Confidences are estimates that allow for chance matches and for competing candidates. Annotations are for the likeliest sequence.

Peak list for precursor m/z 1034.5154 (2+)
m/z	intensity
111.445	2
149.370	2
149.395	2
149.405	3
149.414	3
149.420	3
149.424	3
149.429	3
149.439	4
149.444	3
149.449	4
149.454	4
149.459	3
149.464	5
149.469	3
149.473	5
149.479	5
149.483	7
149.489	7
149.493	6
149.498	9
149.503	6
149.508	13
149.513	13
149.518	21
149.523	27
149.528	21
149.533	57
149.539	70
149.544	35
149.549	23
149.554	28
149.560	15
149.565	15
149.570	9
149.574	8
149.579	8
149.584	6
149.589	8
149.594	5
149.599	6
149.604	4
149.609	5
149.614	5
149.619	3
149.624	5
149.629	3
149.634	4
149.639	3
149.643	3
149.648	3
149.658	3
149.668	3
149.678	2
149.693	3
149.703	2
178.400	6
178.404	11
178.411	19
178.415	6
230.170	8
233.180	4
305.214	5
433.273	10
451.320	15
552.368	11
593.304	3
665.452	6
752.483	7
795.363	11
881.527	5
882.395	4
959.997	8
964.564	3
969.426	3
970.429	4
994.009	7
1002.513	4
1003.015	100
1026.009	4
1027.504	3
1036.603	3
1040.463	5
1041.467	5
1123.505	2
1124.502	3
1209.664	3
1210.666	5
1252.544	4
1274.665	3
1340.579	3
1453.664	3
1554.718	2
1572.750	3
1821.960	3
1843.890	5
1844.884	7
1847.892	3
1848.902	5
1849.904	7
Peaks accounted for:
y(1): 451.320
b(4): 795.363
y(2): 552.368
b(1): 433.273
y(4): 752.483
y(3): 665.452
b(7) isotope: 1041.467
b(7): 1040.463
whole tag: 305.214
y(5): 881.527
precursor-CH4SO^2+: 1002.513
b(5): 882.395
b(9)-CH4SO: 1252.544
precursor-NH3^2+: 1026.009
y(9)-CH4SO: 1209.664
y(6)-CH4SO: 964.564
b(2): 593.304
b(6): 969.426
b(8)-CH4SO isotope: 1124.502
b(8)-CH4SO: 1123.505
Proposed sequence: (tmtpro)-QC(cam)SDSSAM(ox)ESLTK(tmtpro)
Confidence: highly likely, 90%
Alternatives: none found
Theoretical neutral mass: 2067.0110 Da; Explained intensity: 13%; Cleavages seen: 11 of 12; Observed mass: 2067.016 Da; Order not shown by the fragments: S3-D4

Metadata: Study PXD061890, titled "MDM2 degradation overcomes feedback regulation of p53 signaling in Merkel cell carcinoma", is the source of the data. The biological material was derived from Homo sapiens. The proteins had been digested by trypsin. Data were collected with HCD fragmentation on Orbitrap Fusion Lumos.